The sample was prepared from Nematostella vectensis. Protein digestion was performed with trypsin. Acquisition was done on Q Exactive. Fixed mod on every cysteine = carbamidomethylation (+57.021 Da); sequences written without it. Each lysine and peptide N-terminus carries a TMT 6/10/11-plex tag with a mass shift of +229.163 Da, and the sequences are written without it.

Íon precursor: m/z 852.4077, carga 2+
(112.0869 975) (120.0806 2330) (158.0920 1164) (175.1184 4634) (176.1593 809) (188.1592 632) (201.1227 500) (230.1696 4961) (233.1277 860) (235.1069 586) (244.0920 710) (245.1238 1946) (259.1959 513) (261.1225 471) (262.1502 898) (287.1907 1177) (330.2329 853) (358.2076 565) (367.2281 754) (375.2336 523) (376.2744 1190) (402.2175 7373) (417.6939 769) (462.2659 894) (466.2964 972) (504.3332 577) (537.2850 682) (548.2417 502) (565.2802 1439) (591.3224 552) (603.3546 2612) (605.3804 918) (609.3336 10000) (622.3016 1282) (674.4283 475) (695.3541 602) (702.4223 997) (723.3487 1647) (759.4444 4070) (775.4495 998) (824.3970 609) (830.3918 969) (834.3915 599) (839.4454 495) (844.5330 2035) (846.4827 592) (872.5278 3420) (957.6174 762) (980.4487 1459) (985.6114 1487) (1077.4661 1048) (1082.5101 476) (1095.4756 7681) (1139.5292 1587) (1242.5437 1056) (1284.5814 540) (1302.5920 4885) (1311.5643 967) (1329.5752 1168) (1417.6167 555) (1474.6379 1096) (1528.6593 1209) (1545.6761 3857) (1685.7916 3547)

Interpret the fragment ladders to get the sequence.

The uncharged mass of the precursor at m/z 852.4077 (2+) is 1702.801 Da.

Start at 19.018 (water plus a proton) and follow the y series from the C-terminus:
y1 175.1184: +156.1006 = R
y2 262.1502: +87.0318 = S
y3 375.2336: +113.0834 = L/I
y4 462.2659: +87.0323 = S
y5 609.3336: +147.0677 = F
y? 1082.5101: +473.1765 = an unassigned stretch
y? 1139.5292: +57.0191 = G
y? 1302.5920: +163.0628 = Y
y? 1417.6167: +115.0247 = D
Difference between MH+ and the last y ion: 286.19 = G with the terminal +229.16

b series from the N-terminal end, starting value H+ (1.007):
b1 287.1907: +286.1834 = G with the terminal +229.16
b2 402.2175: +115.0268 = D
b3 565.2802: +163.0627 = Y
b4 622.3016: +57.0214 = G
b5 723.3487: +101.0471 = T
b7 980.4487: +257.1000 = a gap that fits A + W, or C(+57.02) + P, or E + Q (order open)
b8 1095.4756: +115.0269 = D
b9 1242.5437: +147.0681 = F
b10 1329.5752: +87.0315 = S
From the final b ion to the whole peptide (MH+ minus water): 356.22 = an unassigned stretch

Combined: GDYGT[257.1000 Da]DFSLSR. These steps give only the mass of each gap. Mass does not tell L from I, so L stands for either.

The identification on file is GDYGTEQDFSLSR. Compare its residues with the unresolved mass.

257.1000 Da is EQ, whose residues add up to 257.101.
Calculated mass 1702.800 Da; observed 1702.801 Da.

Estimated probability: 0.99
Fragment matches:
immonium R-NH3: 112.0869
immonium F: 120.0806
y1-NH3: 158.0920
y1: 175.1184
int. SL: 201.1227
cleaved tag: 230.1696
int. FS: 235.1069
int. QD: 244.0920
y2-NH3: 245.1238
a1: 259.1959
y2: 262.1502
b1: 287.1907
y3-NH3: 358.2076
y3: 375.2336
b2: 402.2175
y4: 462.2659
a3: 537.2850
b3: 565.2802
y5-H2O: 591.3224
y5: 609.3336
b4: 622.3016
a5: 695.3541
b5: 723.3487
b7: 980.4487
b8-H2O: 1077.4661
y9: 1082.5101
b8: 1095.4756
y10: 1139.5292
b9: 1242.5437
y11-H2O: 1284.5814
y11: 1302.5920
b10-H2O: 1311.5643
b10: 1329.5752
y12: 1417.6167